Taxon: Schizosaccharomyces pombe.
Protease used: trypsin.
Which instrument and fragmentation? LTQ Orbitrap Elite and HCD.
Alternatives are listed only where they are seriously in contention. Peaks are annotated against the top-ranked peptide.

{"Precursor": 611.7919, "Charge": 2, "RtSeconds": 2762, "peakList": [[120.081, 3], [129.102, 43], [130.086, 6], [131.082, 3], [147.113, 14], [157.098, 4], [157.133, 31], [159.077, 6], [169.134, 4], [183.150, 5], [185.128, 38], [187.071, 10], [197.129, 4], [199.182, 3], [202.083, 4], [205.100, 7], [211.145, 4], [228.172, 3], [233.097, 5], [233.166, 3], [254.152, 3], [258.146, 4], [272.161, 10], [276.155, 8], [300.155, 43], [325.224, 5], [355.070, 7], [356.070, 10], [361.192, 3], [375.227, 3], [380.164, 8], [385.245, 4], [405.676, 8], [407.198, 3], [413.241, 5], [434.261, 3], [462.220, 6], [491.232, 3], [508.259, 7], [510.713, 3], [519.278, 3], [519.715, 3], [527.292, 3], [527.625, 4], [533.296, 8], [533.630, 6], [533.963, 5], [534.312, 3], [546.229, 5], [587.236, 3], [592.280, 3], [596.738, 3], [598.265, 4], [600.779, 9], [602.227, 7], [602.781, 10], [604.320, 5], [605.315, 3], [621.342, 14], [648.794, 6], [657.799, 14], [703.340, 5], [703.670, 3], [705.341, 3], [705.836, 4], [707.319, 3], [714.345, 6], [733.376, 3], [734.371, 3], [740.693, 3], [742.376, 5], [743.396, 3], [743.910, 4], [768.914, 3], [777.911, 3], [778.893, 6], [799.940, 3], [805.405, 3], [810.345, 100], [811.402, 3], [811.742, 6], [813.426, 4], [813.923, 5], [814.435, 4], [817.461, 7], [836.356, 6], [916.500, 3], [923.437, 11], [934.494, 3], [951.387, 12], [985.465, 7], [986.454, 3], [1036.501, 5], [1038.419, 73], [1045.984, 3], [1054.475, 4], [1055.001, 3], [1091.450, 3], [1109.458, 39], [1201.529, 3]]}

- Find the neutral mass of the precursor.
  From (m/z − 1.00728) × 2 we get 1221.569 Da.

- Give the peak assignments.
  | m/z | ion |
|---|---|
| 147.113 | y1 |
| 598.265 | y5 |
| 810.345 | y7 |
| 405.676 | y7 2+ |
| 923.437 | y8 |
| 462.220 | y8 2+ |
| 187.071 | b2 |
| 300.155 | b3 |
| 413.241 | b4 |
| 129.102 | y1-H2O |
| 130.086 | y1-NH3 |
| 159.077 | a2 |
| 272.161 | a3 |
| 385.245 | a4 |
| 602.781 | parent-H2O 2+ |

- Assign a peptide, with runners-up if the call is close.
  GEIIPDGC(cam)YAK
How sure: strong
Alternatives: -

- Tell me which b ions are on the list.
  b2, b3 and b4.